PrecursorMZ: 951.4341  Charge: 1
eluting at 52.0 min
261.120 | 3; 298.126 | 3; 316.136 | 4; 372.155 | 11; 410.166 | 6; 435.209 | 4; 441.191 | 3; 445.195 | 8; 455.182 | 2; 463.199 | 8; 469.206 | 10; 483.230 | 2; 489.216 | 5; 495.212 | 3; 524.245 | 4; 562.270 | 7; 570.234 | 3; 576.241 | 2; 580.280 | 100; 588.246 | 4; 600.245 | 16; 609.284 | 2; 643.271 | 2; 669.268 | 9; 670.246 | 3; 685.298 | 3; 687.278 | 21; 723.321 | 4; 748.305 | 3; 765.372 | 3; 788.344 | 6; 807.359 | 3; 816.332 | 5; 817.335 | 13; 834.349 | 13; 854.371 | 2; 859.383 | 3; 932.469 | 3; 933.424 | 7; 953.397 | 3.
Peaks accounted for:
  298.126 internal PMS-H2O
  316.136 internal PMS
  372.155 b4
  463.199 internal PMSF
  469.206 b5
  483.230 y4
  562.270 y5-H2O
  580.280 y5
  600.245 b6
  669.268 b7-H2O
  670.246 b7-NH3
  687.278 b7
  765.372 y7
  816.332 b8-H2O
  817.335 b8-NH3
  834.349 b8
  933.424 parent-H2O
Proposed sequence: DAGQPMSFV (0.99)
Modifications: none
Calculated mass: 950.4168 Da
Explained intensity: 74%
Backbone bonds with an ion: 6 of 8
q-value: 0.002
From protein: Nucleosome assembly protein 1-like 1 (NAP1L1, P55209)
Protein positions: 205-213
Order taken from the database: D1-A2, G3-Q4

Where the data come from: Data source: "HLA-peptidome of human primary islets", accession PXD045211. Sampled organism(s): Homo sapiens. Recorded for this sample: material: pancreatic islets; clinical group: non-diabetic donor; treatment: none (untreated); extract: HLA class I-bound peptides (W6/32 immunoprecipitation). Note that the peptides were measured with no protease digestion. The data come from timsTOF SCP.